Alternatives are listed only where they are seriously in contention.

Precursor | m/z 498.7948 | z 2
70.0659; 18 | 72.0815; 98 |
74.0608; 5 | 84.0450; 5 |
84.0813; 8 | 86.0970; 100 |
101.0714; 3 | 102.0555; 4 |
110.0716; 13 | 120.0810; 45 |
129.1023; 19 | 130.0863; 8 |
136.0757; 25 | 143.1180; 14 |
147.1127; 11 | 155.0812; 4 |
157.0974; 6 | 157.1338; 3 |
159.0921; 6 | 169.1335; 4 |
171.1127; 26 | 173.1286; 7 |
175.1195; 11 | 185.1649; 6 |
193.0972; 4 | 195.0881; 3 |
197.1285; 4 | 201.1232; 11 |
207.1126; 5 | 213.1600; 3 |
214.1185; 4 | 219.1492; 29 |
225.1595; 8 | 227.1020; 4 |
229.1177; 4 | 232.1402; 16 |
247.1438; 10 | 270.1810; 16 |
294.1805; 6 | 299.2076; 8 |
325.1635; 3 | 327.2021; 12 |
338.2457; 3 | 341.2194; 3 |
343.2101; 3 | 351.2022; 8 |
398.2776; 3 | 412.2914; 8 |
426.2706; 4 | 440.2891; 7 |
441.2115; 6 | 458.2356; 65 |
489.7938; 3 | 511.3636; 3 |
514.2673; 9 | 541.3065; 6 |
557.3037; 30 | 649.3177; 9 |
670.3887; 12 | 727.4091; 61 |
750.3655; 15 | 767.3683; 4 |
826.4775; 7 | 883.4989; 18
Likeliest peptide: LGVGLVPEGR
Certainty: 0.99
Alternatives: none close
PTMs: none
Molecular formula: C44H77N13O13
Theoretical neutral mass: 995.5764 Da
Precursor mass error: -1.3 ppm
Bonds covered: 8 of 9
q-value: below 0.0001
Protein match: Amino acid/amide ABC transporter ATP-binding protein 2, HAAT family (Pden_5099, A1BCB5)
Species: Paracoccus denitrificans
Observed mass: 995.575 Da
Order taken from the database: P7-E8
Assignments: 70.0659 imm P, 72.0815 imm V, 84.0450 imm E-H2O, 86.0970 imm L/I, 102.0555 imm E, 129.1023 internal GV-CO, 143.1180 a2, 157.0974 internal GV, 169.1335 internal VP-CO, 171.1127 b2, 175.1195 y1, 185.1649 internal LV-CO, 197.1285 internal VP, 213.1600 internal LV, 214.1185 internal GVG, 227.1020 internal PE, 232.1402 y2, 270.1810 b3, 299.2076 a4, 327.2021 b4, 412.2914 a5, 440.2891 b5, 441.2115 y4-NH3, 458.2356 y4, 489.7938 precursor-H2O^2+, 557.3037 y5, 670.3887 y6, 727.4091 y7, 826.4775 y8, 883.4989 y9

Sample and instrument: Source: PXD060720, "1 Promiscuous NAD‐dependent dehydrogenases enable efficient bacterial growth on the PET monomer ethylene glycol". The sample material stems from Paracoccus denitrificans SD1. The sample: material: cells. Cleaved with trypsin. Instrument: Orbitrap Exploris 480 (fragmentation by HCD).